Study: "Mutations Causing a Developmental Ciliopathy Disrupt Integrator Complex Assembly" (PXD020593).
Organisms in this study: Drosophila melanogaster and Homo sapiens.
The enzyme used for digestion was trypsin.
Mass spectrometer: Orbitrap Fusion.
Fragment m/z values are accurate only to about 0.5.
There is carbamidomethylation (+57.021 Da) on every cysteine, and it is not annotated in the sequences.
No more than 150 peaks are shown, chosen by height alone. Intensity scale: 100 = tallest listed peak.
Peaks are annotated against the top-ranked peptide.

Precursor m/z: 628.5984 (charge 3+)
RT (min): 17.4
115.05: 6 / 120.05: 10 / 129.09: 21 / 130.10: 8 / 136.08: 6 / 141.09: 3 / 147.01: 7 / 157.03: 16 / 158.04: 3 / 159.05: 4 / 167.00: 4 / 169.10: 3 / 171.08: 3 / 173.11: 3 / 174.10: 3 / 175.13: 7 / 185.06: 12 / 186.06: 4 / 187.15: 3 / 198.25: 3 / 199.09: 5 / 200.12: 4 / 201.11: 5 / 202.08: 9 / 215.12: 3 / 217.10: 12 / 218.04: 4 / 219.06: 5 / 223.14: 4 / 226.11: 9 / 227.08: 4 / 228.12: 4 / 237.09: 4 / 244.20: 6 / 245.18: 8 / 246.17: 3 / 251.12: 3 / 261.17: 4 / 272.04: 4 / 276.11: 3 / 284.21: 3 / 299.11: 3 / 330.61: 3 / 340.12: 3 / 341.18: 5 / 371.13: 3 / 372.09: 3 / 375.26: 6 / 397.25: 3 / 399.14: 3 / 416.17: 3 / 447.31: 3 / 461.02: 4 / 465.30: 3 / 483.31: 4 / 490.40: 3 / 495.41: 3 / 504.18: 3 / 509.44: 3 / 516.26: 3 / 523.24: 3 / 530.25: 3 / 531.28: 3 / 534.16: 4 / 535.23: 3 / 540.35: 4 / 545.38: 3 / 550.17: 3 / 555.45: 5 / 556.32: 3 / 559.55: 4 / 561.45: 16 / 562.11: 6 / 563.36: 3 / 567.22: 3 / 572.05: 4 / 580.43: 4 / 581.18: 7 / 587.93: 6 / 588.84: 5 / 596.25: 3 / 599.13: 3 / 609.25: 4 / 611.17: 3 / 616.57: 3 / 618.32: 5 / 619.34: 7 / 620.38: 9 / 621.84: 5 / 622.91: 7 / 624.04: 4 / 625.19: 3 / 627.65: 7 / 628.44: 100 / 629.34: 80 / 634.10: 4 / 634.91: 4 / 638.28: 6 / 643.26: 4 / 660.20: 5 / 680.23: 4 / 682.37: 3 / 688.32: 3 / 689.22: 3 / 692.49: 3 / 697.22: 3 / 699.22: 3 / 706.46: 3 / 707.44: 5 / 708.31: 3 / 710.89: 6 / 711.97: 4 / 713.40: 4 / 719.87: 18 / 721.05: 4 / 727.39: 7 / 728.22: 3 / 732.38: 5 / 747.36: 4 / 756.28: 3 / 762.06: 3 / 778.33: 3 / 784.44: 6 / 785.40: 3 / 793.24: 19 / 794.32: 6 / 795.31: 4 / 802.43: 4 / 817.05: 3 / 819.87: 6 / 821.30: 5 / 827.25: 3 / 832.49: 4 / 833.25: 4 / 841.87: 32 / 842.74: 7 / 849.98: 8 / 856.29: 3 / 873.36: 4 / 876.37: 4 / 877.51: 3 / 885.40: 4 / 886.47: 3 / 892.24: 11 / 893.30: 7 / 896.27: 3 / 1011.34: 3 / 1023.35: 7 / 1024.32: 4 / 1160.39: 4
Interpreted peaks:
175.13 y1
375.26 y3
504.18 y4
618.32 y5
732.38 y6
892.24 y7
1023.35 y8
1160.39 y9
638.28 y10(2+)
719.87 y11(2+)
793.24 y12(2+)
841.87 y13(2+)
202.08 b2
299.11 b3
609.25 b5
157.03 y1-18
185.06 b2-17
174.10 a2
120.05 imm(F)
136.08 imm(Y)
893.30 y7 M+1
1024.32 y8 M+1
Plausible peptides:
* SNPFYDHMCNNETVR (high)
Modifications: only the fixed ones; Calculated monoisotopic mass: 1882.7727 Da; Matched intensity: 21%; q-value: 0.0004; Protein match: Mediator of RNA polymerase II transcription subunit 6 (MED6, Q8MSX2); Location: 37-51; Precursor neutral mass: 1882.773 Da